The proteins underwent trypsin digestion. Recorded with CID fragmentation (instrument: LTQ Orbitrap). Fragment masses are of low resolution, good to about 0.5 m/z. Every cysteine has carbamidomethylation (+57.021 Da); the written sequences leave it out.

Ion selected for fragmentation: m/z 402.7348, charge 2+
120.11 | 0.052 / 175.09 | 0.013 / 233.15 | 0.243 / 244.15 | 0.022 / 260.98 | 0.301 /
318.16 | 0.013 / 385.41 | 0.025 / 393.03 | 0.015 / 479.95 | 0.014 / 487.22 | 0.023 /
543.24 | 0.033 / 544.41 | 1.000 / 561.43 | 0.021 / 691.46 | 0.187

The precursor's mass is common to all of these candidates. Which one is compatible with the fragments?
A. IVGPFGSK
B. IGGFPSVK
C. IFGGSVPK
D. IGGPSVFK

(C)
Ion matches (b and y): 1 for A, 2 for B, 7 for C and 4 for D.

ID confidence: 99%
What each peak is:
F immonium 120.11
a2 233.15
b2 260.98
b3 318.16
y5 487.22
b6-H2O 543.24
y6 544.41
b6 561.43
y7 691.46